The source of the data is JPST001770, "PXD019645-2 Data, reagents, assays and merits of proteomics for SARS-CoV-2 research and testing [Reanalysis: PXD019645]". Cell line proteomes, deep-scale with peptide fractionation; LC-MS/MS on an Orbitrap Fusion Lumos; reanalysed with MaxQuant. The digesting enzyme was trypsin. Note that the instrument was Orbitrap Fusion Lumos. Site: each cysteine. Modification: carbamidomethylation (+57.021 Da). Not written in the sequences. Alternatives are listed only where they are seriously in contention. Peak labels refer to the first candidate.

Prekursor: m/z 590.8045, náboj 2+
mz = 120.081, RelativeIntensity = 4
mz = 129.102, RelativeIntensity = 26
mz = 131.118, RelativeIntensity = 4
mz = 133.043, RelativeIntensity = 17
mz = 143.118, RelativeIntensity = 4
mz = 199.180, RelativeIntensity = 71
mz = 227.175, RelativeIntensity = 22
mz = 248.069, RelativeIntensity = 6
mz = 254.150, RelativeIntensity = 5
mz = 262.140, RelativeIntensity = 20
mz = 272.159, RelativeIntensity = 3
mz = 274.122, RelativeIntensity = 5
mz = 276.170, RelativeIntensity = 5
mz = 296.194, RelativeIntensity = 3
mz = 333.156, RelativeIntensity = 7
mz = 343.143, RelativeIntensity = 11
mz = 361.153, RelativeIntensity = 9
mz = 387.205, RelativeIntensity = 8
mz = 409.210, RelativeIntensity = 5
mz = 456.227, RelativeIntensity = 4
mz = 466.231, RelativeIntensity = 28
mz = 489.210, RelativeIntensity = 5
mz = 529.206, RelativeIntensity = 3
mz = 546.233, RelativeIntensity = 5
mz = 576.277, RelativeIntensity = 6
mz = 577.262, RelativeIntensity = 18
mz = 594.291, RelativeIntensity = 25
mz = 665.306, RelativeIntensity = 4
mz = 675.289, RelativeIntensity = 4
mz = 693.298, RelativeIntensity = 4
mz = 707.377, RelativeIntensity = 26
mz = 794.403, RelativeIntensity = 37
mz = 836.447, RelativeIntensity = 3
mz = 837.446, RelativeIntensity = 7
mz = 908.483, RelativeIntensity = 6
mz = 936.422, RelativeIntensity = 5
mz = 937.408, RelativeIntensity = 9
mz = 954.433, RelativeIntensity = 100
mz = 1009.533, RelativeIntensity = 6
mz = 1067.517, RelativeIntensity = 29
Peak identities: 262.140 y2+ +KD, 409.210 y3+ +F, 466.231 y4+ +G, 594.291 y5+ +Q, 707.377 y6+ +I, 794.403 y7+ +S, 954.433 y8+ +C, 1067.517 y9+ +L, 227.175 b2+ +IL, 387.205 b3+ +C, 576.277 y5-H2O+, 577.262 y5-NH3+, 936.422 y8-H2O+, 937.408 y8-NH3+, 456.227 b4-H2O+, 199.180 a2+, 248.069 int CS, 274.122 int LC, 276.170 int FK, 333.156 int QGF, 343.143 int LCS-H2O, 361.153 int LCS, 489.210 int CSIQ, 120.081 imm(F), 133.043 imm(C(cam))
Call: ILCSIQGFKD
Assignment confidence: 99%
PTMs: only the fixed ones; Calculated mass: 1179.5958 Da; Explained intensity: 85%; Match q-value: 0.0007; Stretches of unproven order: K9-D10